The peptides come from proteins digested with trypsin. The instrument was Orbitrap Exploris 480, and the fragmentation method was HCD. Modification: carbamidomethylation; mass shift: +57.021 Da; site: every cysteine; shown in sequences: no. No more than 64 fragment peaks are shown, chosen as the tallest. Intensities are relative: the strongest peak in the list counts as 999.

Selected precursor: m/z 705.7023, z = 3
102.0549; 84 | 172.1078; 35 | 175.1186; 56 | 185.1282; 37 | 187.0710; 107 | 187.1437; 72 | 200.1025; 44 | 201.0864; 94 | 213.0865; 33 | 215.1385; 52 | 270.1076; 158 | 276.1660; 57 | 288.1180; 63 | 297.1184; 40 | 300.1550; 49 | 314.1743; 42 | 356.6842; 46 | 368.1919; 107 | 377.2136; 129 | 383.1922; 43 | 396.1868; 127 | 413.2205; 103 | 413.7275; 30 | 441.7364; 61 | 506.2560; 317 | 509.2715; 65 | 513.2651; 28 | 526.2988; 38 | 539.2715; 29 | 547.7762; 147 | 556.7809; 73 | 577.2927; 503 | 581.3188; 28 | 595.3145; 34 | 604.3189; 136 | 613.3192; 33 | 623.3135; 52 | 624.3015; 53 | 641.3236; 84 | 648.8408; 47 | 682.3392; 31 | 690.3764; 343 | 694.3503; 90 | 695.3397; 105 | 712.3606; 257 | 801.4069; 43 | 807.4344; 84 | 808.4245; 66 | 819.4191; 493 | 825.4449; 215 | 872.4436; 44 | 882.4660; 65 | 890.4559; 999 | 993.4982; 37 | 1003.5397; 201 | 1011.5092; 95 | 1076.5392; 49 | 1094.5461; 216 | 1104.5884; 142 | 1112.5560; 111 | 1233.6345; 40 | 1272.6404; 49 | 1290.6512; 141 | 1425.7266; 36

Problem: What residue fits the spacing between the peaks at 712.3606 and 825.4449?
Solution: The residue mass of leucine or isoleucine (L/I) is 113.0841, which matches the gap of 113.0843.

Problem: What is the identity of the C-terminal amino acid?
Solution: Arginine (R).

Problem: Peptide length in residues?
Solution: 21 residues.

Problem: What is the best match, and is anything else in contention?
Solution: QAGGVLDAIGETIAEIAETTR - 99%

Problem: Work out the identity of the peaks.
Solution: y1 at 175.12, y2 at 276.17, y3 at 377.21, y4 at 506.26, y5 at 577.29, y6 at 690.38, y7 at 819.42, y8 at 890.46, y9 at 1003.54, y10 at 1104.59, y11 at 1233.63, y12 at 1290.65, b2 at 200.10, b6 at 526.30, b7 at 641.32, b8 at 712.36, b9 at 825.44, b10 at 882.47, b11 at 1011.51, b12 at 1112.56, b15 at 1425.73, y7-H2O at 801.41, y8-H2O at 872.44, y12-H2O at 1272.64, b4-NH3 at 297.12, b5-NH3 at 396.19, b6-NH3 at 509.27, b7-H2O at 623.31, b7-NH3 at 624.30, b8-H2O at 694.35, b8-NH3 at 695.34, b9-H2O at 807.43, b9-NH3 at 808.42, b11-H2O at 993.50, b12-H2O at 1094.55, a2 at 172.11, internal AI at 185.13, internal DA at 187.07, internal TI-CO at 187.14, internal AE at 201.09, internal TI at 215.14, internal GET-H2O at 270.11, internal GET at 288.12, internal LDA at 300.16, E immonium at 102.05

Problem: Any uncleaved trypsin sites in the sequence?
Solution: Count: 0.